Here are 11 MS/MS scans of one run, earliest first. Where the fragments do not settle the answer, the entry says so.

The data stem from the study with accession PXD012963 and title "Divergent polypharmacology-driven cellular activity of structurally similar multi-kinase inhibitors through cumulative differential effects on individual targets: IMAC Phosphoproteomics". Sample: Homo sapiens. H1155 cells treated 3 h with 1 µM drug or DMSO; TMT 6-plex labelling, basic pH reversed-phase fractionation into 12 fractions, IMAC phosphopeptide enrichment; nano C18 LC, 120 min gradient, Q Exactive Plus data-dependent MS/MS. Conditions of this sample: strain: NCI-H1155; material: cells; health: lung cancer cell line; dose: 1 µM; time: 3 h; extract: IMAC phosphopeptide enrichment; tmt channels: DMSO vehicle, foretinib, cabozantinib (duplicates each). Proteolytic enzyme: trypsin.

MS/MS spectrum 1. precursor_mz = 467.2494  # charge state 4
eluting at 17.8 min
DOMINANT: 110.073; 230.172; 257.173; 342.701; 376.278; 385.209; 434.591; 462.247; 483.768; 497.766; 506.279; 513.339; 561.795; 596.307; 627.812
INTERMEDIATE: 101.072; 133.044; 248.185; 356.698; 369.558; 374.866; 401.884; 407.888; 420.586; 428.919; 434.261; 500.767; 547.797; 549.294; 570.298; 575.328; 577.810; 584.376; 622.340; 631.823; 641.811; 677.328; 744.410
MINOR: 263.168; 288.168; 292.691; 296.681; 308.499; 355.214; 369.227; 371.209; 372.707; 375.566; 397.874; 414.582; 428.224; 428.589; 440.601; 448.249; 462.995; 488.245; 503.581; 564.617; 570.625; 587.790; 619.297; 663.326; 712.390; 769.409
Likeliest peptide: (tmt)-TLNADLM(ox)MFAHK(tmt)
Estimated confidence: 45%
Other candidates: (tmt)-TLNADLMM(ox)FAHK(tmt) [40%]
The doubt is over which residue is modified.
Protein match: Laminin subunit alpha-2 (LAMA2, P24043)
Position in protein: 250-261
Peaks accounted for for the first candidate:
- 376.278: y1
- 513.339: y2
- 257.173: y2++
- 584.376: y3
- 292.691: y3++
- 288.168: y5+++
- 744.410: b5
- 110.073: imm. H
- 230.172: tag ion

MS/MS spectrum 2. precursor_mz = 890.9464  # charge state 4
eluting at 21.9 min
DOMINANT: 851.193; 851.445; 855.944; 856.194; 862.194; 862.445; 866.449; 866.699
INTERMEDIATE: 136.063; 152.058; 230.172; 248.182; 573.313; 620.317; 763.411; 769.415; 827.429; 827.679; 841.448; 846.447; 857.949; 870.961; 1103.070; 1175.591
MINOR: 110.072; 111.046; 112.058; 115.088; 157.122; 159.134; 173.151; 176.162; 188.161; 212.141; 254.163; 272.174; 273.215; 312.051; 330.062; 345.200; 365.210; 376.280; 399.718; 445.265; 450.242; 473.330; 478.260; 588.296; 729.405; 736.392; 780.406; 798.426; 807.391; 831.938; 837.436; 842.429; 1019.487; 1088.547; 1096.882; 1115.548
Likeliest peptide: (tmt)-DLDRPESQS(ph)PK(tmt)RPPEDFETPSGERPR
Estimated confidence: 65%
Other candidates: (tmt)-DLDRPES(ph)QSPK(tmt)RPPEDFETPSGERPR [25%]
The doubt is over which residue is modified.
Protein match: General transcription factor 3C polypeptide 2 (GTF3C2, Q8WUA4)
Position in protein: 159-184
Peaks accounted for for the first candidate:
- 272.174: y2
- 798.426: y7
- 399.718: y7++
- 450.242: y8++
- 1175.591: y10
- 588.296: y10++
- 807.391: y14++
- 345.200: b1
- 573.313: b3
- 365.210: b4++
- 478.260: b6++
- 254.163: y2-H2O
- 620.317: b9-H3PO4++
- 866.449: prec-H3PO4++++
- 230.172: tag ion
- 866.699: prec-H3PO4++++ 13C

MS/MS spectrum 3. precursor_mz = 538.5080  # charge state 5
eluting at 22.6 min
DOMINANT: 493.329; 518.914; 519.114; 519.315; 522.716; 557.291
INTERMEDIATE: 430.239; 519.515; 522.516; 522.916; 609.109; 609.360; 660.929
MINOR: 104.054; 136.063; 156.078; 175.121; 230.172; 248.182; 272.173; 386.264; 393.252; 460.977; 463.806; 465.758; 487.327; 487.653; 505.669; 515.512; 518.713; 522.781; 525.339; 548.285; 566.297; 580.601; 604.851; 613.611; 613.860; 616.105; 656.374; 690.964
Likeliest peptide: (tmt)-RVGMADANS(ph)PPK(tmt)PLSK(tmt)PR
Estimated confidence: 98%
Mods: a TMT 6/10/11-plex tag on the N-terminus, phosphorylation on S9, a TMT 6/10/11-plex tag on K12 and a TMT 6/10/11-plex tag on K16
Chemical formula: C106[13C]12H202N30[15N]3O33PS
Monoisotopic mass: 2687.4915 Da
Mass error: +4.5 ppm
Backbone bonds with an ion: 8 of 17
Protein match: DNA (cytosine-5)-methyltransferase 1 (DNMT1, P26358)
Position in protein: 119-136
Peaks accounted for:
- 175.121: y1
- 272.173: y2
- 463.806: y6++
- 690.964: y8++
- 460.977: y8+++
- 493.329: y9+++
- 430.239: b6++
- 465.758: b7++
- 522.781: b8++
- 525.339: b3-NH3
- 656.374: b4-NH3
- 557.291: b9-H3PO4++
- 518.914: prec-H3PO4^5
- 104.054: imm. M
- 230.172: tag ion
- 519.114: prec-H3PO4^5 13C
- 519.315: prec-H3PO4^5 13C2
- 519.515: prec-H3PO4^5 13C3

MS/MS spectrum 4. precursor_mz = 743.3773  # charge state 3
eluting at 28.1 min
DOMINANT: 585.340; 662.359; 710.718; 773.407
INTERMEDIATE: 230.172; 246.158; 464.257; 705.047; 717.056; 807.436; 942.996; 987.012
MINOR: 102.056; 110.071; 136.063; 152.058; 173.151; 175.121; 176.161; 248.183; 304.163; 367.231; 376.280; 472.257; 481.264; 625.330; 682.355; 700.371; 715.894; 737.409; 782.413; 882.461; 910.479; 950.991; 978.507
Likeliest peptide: (tmt)-HNGSLS(ph)PGLEARDPLEAR
Estimated confidence: 95%
Other candidates: (tmt)-HNGS(ph)LSPGLEARDPLEAR [5%]
The doubt is over which residue is modified.
Mods: a TMT 6/10/11-plex tag on the N-terminus and phosphorylation on S6
Chemical formula: C88[13C]4H152N28[15N]O33P
Monoisotopic mass: 2227.0949 Da
Mass error: +6.8 ppm
Backbone bonds with an ion: 8 of 17
Protein match: 182 kDa tankyrase-1-binding protein (TNKS1BP1, Q9C0C2)
Position in protein: 1380-1397
Peaks accounted for for the first candidate:
- 175.121: y1
- 246.158: y2
- 585.340: y5
- 700.371: y6
- 464.257: y8++
- 662.359: y12++
- 367.231: b1
- 625.330: b4
- 682.355: y6-H2O
- 910.479: y8-NH3
- 882.461: y17-H3PO4++
- 304.163: b4-H2O++
- 807.436: b6-H3PO4
- 481.264: b8-H3PO4++
- 715.894: b12-H3PO4++
- 773.407: b13-H3PO4++
- 942.996: b16-H3PO4++
- 710.718: prec-H3PO4+++
- 102.056: imm. E
- 110.071: imm. H
- 230.172: tag ion

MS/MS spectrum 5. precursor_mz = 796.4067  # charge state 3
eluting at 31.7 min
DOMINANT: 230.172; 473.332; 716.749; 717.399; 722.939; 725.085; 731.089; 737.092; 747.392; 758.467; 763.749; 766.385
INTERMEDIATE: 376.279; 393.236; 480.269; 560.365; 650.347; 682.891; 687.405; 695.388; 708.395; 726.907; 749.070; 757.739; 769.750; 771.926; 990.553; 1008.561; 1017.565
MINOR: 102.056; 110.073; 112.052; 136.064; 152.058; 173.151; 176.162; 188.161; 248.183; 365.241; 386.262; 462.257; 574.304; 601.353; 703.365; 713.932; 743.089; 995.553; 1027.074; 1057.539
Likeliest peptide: (tmt)-YSPTS(ph)PK(tmt)YS(ph)PTSPK(tmt)
Estimated confidence: 90%
Other candidates: (tmt)-YSPT(ph)SPK(tmt)YS(ph)PTSPK(tmt) [5%]
The doubt is over which residue is modified.
Mods: a TMT 6/10/11-plex tag on the N-terminus, phosphorylation on S5, a TMT 6/10/11-plex tag on K7, phosphorylation on S9 and a TMT 6/10/11-plex tag on K14
Chemical formula: C94[13C]12H168N19[15N]3O35P2
Monoisotopic mass: 2386.1831 Da
Mass error: +6.3 ppm
Backbone bonds with an ion: 8 of 13
Protein match: DNA-directed RNA polymerase II subunit RPB1 (POLR2A, P24928)
Position in protein: 1860-1873
Peaks accounted for for the first candidate:
- 376.279: y1
- 473.332: y2
- 560.365: y3
- 758.467: y5
- 771.926: y9++
- 393.236: b1
- 480.269: b2
- 650.347: b7++
- 990.553: y7-H3PO4
- 722.939: y9-H3PO4++
- 462.257: b2-H2O
- 747.392: b5-H3PO4
- 601.353: b7-H3PO4++
- 682.891: b8-H3PO4++
- 766.385: b9-H3PO4++
- 365.241: a1
- 763.749: prec-H3PO4+++
- 230.172: tag ion

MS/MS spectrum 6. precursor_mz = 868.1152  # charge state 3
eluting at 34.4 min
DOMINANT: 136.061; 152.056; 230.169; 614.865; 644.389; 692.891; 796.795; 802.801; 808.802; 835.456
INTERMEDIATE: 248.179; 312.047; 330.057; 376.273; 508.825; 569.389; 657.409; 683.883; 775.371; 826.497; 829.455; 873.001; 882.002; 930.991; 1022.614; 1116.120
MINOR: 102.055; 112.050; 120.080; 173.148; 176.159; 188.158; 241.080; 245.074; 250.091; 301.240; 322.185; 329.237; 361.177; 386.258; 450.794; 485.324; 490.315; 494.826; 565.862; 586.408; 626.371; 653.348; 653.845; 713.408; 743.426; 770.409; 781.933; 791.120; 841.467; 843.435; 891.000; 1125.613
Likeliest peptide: (tmt)-VGVSSK(tmt)PDSS(ph)PVLS(ph)PGNK(tmt)
Estimated confidence: 80%
Other candidates: (tmt)-VGVSSK(tmt)PDS(ph)SPVLS(ph)PGNK(tmt) [15%]
The doubt is over which residue is modified.
Protein match: Misshapen-like kinase 1 (MINK1, Q8N4C8)
Position in protein: 769-786
Peaks accounted for for the first candidate:
- 376.273: y1
- 490.315: y2
- 644.389: y4
- 329.237: b1
- 386.258: b2
- 485.324: b3
- 508.825: b6++
- 614.865: b8++
- 713.408: y5-H3PO4
- 826.497: y6-H3PO4
- 1022.614: y8-H3PO4
- 692.891: b10-H3PO4++
- 930.991: b14-H3PO4++
- 301.240: a1
- 835.456: prec-H3PO4+++
- 230.169: tag ion

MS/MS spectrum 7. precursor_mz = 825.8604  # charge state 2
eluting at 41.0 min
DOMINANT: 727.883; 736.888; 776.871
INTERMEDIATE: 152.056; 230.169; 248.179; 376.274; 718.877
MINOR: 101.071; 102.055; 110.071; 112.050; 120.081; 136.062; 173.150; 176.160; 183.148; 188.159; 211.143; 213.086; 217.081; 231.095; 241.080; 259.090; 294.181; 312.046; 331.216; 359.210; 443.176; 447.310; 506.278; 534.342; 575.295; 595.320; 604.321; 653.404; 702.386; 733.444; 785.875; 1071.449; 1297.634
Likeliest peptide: (tmt)-EFS(ph)GGS(ph)YSAK(tmt)
Estimated confidence: 80%
Other candidates: (tmt)-EFS(ph)GGSY(ph)SAK(tmt) [10%]
The doubt is over which residue is modified.
Protein match: Serine/threonine-protein kinase MRCK alpha (CDC42BPA, Q5VT25)
Position in protein: 1649-1658
Peaks accounted for for the first candidate:
- 376.274: y1
- 447.310: y2
- 534.342: y3
- 359.210: b1
- 506.278: b2
- 575.295: b3-H3PO4
- 331.216: a1
- 776.871: prec-H3PO4++
- 102.055: imm. E
- 120.081: imm. F
- 230.169: tag ion

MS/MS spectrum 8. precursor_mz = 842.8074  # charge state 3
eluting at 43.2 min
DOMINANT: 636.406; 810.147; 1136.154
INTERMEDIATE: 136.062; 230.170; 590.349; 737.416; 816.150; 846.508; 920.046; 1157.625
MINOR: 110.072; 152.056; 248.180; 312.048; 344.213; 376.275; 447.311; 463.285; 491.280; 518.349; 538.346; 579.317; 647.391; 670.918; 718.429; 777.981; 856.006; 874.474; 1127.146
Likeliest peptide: (tmt)-NFVFHTLS(ph)PVK(tmt)AEAAK(tmt)
Estimated confidence: 98%
Mods: a TMT 6/10/11-plex tag on the N-terminus, phosphorylation on S8, a TMT 6/10/11-plex tag on K11 and a TMT 6/10/11-plex tag on K16
Chemical formula: C106[13C]12H188N24[15N]3O31P
Monoisotopic mass: 2525.4016 Da
Mass error: -0.5 ppm
Backbone bonds with an ion: 12 of 15
Protein match: Claspin (CLSPN, Q9HAW4)
Position in protein: 1282-1297
Peaks accounted for:
- 376.275: y1
- 447.311: y2
- 518.349: y3
- 647.391: y4
- 718.429: y5
- 538.346: y6++
- 636.406: y8++
- 344.213: b1
- 491.280: b2
- 590.349: b3
- 737.416: b4
- 874.474: b5
- 670.918: y9-H3PO4++
- 777.981: y11-H3PO4++
- 846.508: y12-H3PO4++
- 920.046: y13-H3PO4++
- 1157.625: b8-H3PO4
- 579.317: b8-H3PO4++
- 856.006: b11-H3PO4++
- 463.285: a2
- 810.147: prec-H3PO4+++
- 110.072: imm. H
- 230.170: tag ion

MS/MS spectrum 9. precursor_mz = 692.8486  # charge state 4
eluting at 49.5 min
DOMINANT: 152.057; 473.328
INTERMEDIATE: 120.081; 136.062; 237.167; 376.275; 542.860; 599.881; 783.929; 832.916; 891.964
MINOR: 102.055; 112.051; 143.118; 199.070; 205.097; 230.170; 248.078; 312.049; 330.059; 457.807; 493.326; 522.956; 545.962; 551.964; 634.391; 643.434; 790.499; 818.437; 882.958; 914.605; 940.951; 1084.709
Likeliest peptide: (tmt)-K(tmt)VVEAVNS(ph)DS(ph)DSEFGIPK(tmt)
Estimated confidence: 85%
Other candidates: (tmt)-K(tmt)VVEAVNS(ph)DSDS(ph)EFGIPK(tmt) [10%]
The doubt is over which residue is modified.
Mods: a TMT 6/10/11-plex tag on the N-terminus, a TMT 6/10/11-plex tag on K1, phosphorylation on S8, phosphorylation on S10 and a TMT 6/10/11-plex tag on K18
Chemical formula: C107[13C]12H195N24[15N]3O43P2
Monoisotopic mass: 2767.3691 Da
Mass error: -1.4 ppm
Backbone bonds with an ion: 8 of 17
Protein match: DNA topoisomerase 2-beta (TOP2B, Q02880)
Position in protein: 1515-1532
Peaks accounted for for the first candidate:
- 376.275: y1
- 473.328: y2
- 237.167: y2++
- 643.434: y4
- 790.499: y5
- 914.605: b4
- 457.807: b4++
- 493.326: b5++
- 1084.709: b6
- 542.860: b6++
- 599.881: b7++
- 634.391: b8-H3PO4++
- 832.916: b11-H3PO4++
- 940.951: b13-H3PO4++
- 205.097: int. FG
- 102.055: imm. E
- 120.081: imm. F
- 230.170: tag ion

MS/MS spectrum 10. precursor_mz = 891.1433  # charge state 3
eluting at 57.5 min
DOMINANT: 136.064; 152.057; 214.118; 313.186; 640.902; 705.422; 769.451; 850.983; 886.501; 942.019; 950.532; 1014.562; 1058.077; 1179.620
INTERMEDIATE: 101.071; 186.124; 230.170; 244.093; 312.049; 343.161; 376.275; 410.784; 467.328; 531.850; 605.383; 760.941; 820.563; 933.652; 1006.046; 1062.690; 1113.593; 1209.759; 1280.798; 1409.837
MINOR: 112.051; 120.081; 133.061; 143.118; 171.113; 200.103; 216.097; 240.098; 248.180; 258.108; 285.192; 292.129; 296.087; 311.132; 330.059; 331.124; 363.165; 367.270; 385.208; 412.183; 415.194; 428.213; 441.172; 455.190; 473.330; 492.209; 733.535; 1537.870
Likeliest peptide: (tmt)-T(ph)LDQM(ox)EPY(ph)LIELSK(tmt)K(tmt)
Estimated confidence: 90%
Mods: a TMT 6/10/11-plex tag on the N-terminus, phosphorylation on T1, oxidation on M5, phosphorylation on Y8, a TMT 6/10/11-plex tag on K14 and a TMT 6/10/11-plex tag on K15
Chemical formula: C105[13C]12H196N21[15N]3O39P2S
Monoisotopic mass: 2670.3601 Da
Mass error: +17.9 ppm
Backbone bonds with an ion: 5 of 14
Protein match: Diphthine--ammonia ligase (DPH6, Q7L8W6)
Position in protein: 179-193
Peaks accounted for:
- 376.275: y1
- 733.535: y2
- 367.270: y2++
- 820.563: y3
- 410.784: y3++
- 933.652: y4
- 467.328: y4++
- 1062.690: y5
- 531.850: y5++
- 101.071: imm. Q
- 230.170: tag ion

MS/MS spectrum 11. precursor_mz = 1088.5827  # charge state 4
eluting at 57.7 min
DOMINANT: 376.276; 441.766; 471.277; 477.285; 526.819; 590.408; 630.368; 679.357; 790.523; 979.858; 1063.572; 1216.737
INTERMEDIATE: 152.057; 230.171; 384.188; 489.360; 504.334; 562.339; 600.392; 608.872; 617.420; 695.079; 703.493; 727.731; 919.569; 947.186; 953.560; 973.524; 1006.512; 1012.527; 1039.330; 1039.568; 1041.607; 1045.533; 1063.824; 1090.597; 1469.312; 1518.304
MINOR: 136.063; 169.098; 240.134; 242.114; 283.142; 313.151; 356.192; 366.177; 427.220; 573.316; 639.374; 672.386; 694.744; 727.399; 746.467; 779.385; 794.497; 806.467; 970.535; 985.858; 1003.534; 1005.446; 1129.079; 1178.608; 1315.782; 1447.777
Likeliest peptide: (tmt)-LASVPAGGAVAVS(ph)AAPGSAAPAAGS(ph)APAAAEEK(tmt)K(tmt)DEK(tmt)
Estimated confidence: 20%
Other candidates: (tmt)-LASVPAGGAVAVS(ph)AAPGS(ph)AAPAAGSAPAAAEEK(tmt)K(tmt)DEK(tmt) [20%]; (tmt)-LASVPAGGAVAVSAAPGS(ph)AAPAAGS(ph)APAAAEEK(tmt)K(tmt)DEK(tmt) [20%]
The doubt is over which residue is modified.
Peaks accounted for for the first candidate:
- 376.276: y1
- 600.392: b4
- 953.560: b9
- 1090.597: y14-H2O++
- 230.171: tag ion